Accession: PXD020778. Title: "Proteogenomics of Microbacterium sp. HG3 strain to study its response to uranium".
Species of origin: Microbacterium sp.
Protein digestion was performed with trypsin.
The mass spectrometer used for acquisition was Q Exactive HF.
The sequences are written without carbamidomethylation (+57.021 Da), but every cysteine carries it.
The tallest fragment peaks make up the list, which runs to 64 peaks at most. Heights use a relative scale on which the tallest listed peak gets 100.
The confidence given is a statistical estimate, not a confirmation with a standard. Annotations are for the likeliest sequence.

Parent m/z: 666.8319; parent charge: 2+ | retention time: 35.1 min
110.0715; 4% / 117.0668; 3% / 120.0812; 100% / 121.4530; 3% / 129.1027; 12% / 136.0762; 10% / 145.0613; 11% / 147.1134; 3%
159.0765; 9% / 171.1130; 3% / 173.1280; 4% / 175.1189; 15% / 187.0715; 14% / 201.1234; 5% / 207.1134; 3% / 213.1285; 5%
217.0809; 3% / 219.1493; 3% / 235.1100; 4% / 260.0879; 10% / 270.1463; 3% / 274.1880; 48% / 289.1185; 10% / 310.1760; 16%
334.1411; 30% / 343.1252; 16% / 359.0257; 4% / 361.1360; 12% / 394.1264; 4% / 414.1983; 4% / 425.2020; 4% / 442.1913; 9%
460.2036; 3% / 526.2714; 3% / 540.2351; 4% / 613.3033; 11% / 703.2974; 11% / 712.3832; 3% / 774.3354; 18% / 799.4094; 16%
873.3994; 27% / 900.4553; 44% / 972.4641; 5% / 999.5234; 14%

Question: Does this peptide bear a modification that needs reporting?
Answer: No, there is none to report.

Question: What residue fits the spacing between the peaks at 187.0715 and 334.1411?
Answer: Gap 147.0696: phenylalanine (F), residue mass 147.0684.

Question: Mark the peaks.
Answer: [(175.1189, "y1"), (274.1880, "y2"), (526.2714, "y4"), (613.3033, "y5"), (712.3832, "y6"), (799.4094, "y7"), (900.4553, "y8"), (999.5234, "y9"), (187.0715, "b2"), (334.1411, "b3"), (159.0765, "a2"), (173.1280, "VT-CO internal"), (201.1234, "VT internal"), (110.0715, "immonium H"), (120.0812, "immonium F")]

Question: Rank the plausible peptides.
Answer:
- DAFVTSVSHDVR - 99%